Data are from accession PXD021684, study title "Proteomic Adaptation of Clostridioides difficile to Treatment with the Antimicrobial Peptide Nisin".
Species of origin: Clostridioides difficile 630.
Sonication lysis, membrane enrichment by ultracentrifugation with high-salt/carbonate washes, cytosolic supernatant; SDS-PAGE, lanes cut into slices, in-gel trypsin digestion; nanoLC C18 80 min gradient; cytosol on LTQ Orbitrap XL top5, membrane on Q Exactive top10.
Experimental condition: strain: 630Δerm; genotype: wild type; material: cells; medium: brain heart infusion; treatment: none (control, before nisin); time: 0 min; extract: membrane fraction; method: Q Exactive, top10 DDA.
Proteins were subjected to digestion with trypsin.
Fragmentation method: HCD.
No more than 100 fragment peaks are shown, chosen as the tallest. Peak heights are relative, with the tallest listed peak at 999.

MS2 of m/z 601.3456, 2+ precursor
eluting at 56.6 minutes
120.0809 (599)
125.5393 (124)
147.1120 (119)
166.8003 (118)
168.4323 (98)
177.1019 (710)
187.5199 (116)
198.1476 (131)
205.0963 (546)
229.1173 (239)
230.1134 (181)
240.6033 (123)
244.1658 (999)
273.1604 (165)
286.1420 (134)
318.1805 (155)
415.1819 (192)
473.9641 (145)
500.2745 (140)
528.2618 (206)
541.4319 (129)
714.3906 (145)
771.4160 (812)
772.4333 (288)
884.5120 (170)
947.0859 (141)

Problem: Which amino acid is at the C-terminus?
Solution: K, that is, lysine.

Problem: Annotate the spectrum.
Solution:
147.1120,y1
244.1658,y2
714.3906,y6
771.4160,y7
884.5120,y8
205.0963,b2
318.1805,b3
177.1019,a2
229.1173,int EV
415.1819,int GEVE
120.0809,Imm-F

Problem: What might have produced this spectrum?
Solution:
- GFILGEVEIPK	confident, 99%